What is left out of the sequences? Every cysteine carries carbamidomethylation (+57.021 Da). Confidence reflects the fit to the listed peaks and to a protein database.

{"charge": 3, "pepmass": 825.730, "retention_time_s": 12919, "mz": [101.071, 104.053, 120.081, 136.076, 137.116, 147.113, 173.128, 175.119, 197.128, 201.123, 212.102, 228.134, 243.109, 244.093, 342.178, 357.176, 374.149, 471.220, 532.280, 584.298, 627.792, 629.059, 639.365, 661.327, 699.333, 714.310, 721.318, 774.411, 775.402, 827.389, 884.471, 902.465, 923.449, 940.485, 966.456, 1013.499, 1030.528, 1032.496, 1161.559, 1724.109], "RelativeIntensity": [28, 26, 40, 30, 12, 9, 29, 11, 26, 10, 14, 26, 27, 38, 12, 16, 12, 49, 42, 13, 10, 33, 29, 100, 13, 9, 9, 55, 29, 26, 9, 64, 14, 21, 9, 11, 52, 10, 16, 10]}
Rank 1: INNEIDQLMNQMQQIETQQR selected as M+1 (toss-up); INNEIDQLMN[Deamidated]QMQQIETQQR (long shot); INNEIDQLMNQ[Deamidated]MQQIETQQR (long shot)
Protein: Structural maintenance of chromosomes protein 3 (SMC3, Q9UQE7); Position in protein: 707-726; Observed mass: 2474.168 Da (M+1 peak)
Identified fragments, taking the likeliest candidate: 175.12 is y1 +R, 532.28 is y4 +TQQ, 661.33 is y5 +E, 774.41 is y6 +I, 902.47 is y7 +Q, 1030.53 is y8 +Q, 1161.56 is y9 +M, 228.13 is b2 +IN, 342.18 is b3 +N, 471.22 is b4 +E, 584.30 is b5 +I, 699.33 is b6 +D, 827.39 is b7 +Q, 1013.50 is y8-NH3, 923.45 is b8-NH3, 243.11 is internal-NQ, 244.09 is internal-NE, 357.18 is internal-NEI, 374.15 is internal-MNQ, 101.07 is Imm-Q, 104.05 is Imm-M

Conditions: Biological source: Homo sapiens. Recorded for this sample: material: formalin-fixed paraffin-embedded tumor tissue; clinical group: diffuse large B-cell lymphoma; mixed: patient tumor and super-SILAC cell line standard; extract: tryptic peptides, strong anion exchange fractionation. Digestion protease: trypsin. MS2 fragmentation method: HCD.